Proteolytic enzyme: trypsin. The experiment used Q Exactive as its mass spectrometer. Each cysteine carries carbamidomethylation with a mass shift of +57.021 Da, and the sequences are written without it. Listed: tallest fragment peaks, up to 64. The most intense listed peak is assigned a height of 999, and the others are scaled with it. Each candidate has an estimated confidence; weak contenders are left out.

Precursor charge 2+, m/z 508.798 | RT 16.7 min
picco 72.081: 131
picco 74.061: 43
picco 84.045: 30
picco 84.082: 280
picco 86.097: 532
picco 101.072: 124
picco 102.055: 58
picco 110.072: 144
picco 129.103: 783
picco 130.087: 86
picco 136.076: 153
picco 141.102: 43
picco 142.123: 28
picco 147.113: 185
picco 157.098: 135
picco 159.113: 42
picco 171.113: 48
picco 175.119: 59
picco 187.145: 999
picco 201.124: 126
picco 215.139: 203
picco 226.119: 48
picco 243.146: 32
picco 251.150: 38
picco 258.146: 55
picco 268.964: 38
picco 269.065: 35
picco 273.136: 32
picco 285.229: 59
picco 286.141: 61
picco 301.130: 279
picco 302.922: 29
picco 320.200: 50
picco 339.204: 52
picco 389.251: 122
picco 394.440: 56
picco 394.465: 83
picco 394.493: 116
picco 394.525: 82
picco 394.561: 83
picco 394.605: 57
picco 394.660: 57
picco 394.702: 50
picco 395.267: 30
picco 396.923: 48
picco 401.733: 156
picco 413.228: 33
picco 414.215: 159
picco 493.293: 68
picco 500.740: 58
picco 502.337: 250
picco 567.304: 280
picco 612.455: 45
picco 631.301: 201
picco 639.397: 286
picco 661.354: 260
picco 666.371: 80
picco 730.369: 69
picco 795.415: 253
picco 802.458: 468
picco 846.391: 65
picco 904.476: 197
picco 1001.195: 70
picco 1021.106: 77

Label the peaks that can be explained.
| m/z | ion |
|---|---|
| 74.06 | a1 |
| 84.08 | immonium K-NH3 |
| 86.10 | immonium L/I |
| 110.07 | immonium H |
| 129.10 | y1-H2O |
| 130.09 | y1-NH3 |
| 136.08 | immonium Y |
| 147.11 | y1 |
| 187.15 | a2 |
| 215.14 | b2 |
| 243.15 | int NK |
| 251.15 | int HI |
| 273.14 | int YH-CO |
| 301.13 | int YH |
| 320.20 | y5++ |
| 389.25 | y3 |
| 401.73 | y6++ |
| 414.22 | int IYH |
| 493.29 | int HINK |
| 502.34 | y4 |
| 639.40 | y5 |
| 802.46 | y6 |

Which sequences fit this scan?
TIYHINKK, 0.99
Likely co-fragmented peptide: GVEVAM(+15.99)THR/2 at m/z 508.26, with b2 157.10, y1 175.12, b3 286.14, y3 413.23, y5 631.30, y6 730.37